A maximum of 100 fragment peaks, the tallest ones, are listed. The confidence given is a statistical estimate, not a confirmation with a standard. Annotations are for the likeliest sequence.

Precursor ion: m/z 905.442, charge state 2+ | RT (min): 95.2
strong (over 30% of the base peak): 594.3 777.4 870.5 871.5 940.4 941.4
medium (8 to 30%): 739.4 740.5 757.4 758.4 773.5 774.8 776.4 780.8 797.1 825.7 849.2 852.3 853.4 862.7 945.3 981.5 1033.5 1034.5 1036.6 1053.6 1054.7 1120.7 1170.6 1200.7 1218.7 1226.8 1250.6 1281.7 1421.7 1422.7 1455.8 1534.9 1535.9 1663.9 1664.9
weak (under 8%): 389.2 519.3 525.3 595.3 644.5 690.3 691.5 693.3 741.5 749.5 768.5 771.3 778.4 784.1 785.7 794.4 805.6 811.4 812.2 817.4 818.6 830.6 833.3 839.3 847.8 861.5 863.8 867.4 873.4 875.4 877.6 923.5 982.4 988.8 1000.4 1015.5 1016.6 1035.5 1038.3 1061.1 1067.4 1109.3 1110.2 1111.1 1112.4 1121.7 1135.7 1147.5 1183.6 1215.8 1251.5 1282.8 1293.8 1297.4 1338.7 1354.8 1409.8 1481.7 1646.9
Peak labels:
940.4  y8
870.5  b9
941.4  y8 isotope
871.5  b9 isotope
777.4  y7
1033.5  b10
1663.9  b16
1053.6  y9
1036.6  y9-NH3
1034.5  b10 isotope
1664.9  b16 isotope
757.4  b8
1054.7  y9 isotope
1281.7  y11
1534.9  b15
739.4  b8-H2O
1535.9  b15 isotope
758.4  b8 isotope
1120.7  b11
1422.7  b14 isotope
1421.7  b14
1015.5  b10-H2O
778.4  y7 isotope
644.5  b7
1282.8  y11 isotope
1409.8  y13
923.5  y8-NH3
1121.7  b11 isotope
690.3  y6
389.2  y3
Match: SLEAGADLIYSTAELEQ
Certainty: confident, 99%
Other contenders: none in contention
Chemical formula: C78H124N18O31 | Explained intensity: 52% | Protein's organism: Mesomycoplasma hyopneumoniae | Neutral mass: 1808.869 Da | Specificity: one end was not made by the enzyme

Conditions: The study's record names Mesomycoplasma hyopneumoniae 232 and Mycoplasma feriruminatoris. Recorded for this sample: strain: 232; material: cells; medium: Hayflick medium without glucose with 0.5% sodium pyruvate; time: 48 h growth. Peptides were generated by digestion with trypsin. Data were collected with CID fragmentation on LTQ Orbitrap Velos. Low-resolution MS/MS; allow 0.5 m/z on fragment masses.